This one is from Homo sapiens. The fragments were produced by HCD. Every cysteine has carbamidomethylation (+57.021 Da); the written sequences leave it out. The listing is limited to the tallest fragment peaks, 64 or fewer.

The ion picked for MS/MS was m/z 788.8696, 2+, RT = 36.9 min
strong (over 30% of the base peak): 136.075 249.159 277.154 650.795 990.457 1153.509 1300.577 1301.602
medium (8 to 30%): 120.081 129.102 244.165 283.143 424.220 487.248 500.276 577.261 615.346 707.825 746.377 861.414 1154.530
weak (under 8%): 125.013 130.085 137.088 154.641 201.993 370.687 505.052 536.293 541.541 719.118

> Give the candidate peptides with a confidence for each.
YLFYEDMKENPK (almost certain, 99%)

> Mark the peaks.
120.081 → imm. F
129.102 → y1-H2O
130.085 → y1-NH3
136.075 → imm. Y
244.165 → y2
249.159 → a2
277.154 → b2
424.220 → b3
487.248 → y4
577.261 → y9^2+
615.346 → y5
650.795 → y10^2+
746.377 → y6
861.414 → y7
990.457 → y8
1153.509 → y9
1300.577 → y10

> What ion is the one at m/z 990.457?
The ion y8 gives the peak at m/z 990.457; it corresponds to the last 8 residues (EDMKENPK), charge 1+.

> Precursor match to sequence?
From the calculated m/z, 788.8712, an error of -2.1 ppm follows.

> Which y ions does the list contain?
y2, y4, y5, y6, y7, y8, y9 and y10.